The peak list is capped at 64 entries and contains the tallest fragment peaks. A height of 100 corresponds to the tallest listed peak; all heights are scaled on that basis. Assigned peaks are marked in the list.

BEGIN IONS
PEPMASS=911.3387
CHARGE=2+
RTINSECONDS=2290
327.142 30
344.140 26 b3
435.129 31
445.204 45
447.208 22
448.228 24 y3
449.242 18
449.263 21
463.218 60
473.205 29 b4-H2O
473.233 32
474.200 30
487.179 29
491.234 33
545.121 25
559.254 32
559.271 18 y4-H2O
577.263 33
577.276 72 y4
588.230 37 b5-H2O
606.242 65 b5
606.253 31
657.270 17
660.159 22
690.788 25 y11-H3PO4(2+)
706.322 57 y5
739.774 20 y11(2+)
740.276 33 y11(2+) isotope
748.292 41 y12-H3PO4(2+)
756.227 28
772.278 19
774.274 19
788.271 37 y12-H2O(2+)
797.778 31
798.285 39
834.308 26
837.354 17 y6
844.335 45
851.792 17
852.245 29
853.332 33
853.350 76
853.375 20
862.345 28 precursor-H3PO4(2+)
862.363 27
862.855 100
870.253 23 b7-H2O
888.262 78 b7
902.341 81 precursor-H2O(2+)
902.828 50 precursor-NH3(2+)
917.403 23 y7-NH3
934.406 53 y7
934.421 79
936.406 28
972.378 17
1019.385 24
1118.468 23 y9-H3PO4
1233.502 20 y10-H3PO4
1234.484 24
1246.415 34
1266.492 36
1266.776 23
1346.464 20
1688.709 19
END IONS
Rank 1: EVDFDS[Phospho]DPMEEC[Carbamidomethyl]LR (prob. 99%)
Modified residues: phosphorylation on S6 and carbamidomethylation on C12
Chemical formula: C71H109N18O32PS2
Calculated mass: 1820.6634 Da
Precursor mass error: -0.3 ppm
Matched intensity: 40%
Protein match: RNA exonuclease 1 homolog (REXO1, Q8N1G1)
Taxon: Homo sapiens
Precursor neutral mass: 1820.663 Da

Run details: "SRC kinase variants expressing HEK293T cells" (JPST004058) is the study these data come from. Organism: Homo sapiens. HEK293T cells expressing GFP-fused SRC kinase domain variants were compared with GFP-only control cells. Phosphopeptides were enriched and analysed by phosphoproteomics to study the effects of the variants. Recorded for this sample: strain: HEK293T; material: cell lysate; extract: TiO2 phosphopeptide enrichment. The protease here was trypsin.